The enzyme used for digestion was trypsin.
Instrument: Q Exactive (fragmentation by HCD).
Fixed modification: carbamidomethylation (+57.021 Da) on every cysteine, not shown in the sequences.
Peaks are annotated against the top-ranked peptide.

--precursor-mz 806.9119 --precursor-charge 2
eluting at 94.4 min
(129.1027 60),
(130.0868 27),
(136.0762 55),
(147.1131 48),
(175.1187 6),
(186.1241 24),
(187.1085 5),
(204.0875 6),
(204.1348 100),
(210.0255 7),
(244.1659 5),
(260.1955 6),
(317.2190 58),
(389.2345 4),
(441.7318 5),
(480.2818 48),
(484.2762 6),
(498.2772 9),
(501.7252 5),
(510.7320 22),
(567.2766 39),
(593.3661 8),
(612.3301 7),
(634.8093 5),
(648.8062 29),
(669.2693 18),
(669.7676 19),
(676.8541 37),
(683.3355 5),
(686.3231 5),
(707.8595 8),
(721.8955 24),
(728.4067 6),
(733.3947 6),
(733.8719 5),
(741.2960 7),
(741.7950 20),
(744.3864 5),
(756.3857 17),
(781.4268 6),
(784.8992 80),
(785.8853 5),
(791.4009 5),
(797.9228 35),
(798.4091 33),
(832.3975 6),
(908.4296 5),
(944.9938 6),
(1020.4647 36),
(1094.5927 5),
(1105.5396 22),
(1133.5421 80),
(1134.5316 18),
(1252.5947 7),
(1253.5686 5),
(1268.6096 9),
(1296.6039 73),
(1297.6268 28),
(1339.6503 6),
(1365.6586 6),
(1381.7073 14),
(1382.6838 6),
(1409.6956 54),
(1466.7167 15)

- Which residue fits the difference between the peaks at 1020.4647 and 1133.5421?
  The spacing comes out at 113.0774. That corresponds to leucine or isoleucine (L/I), residue mass 113.0841.

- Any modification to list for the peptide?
  No reportable modification.

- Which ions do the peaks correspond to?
  129.1027 (y1-H2O), 130.0868 (y1-NH3), 136.0762 (imm Y), 147.1131 (y1), 186.1241 (y2-H2O), 187.1085 (y2-NH3), 204.1348 (y2), 317.2190 (y3), 480.2818 (y4), 501.7252 (b9-H2O++), 510.7320 (b9++), 567.2766 (b10++), 593.3661 (y5), 648.8062 (b11++), 707.8595 (y12++), 756.3857 (y13++), 781.4268 (y7), 798.4091 (prec-NH3++), 832.3975 (b7), 1020.4647 (b9), 1133.5421 (b10), 1268.6096 (a11), 1296.6039 (b11), 1409.6956 (b12), 1466.7167 (b13)

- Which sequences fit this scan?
  TPQGREYGMIYLGK
Estimated confidence: secure, 99%

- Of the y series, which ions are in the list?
  y1, y2, y3, y4, y5, y7, y12 and y13.

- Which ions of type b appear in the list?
  b7, b9, b10, b11, b12 and b13.

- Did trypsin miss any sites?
  missed=1; after R5.

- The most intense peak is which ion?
  At m/z 204.1348: y2, corresponding to the last 2 residues (GK), charge 1+.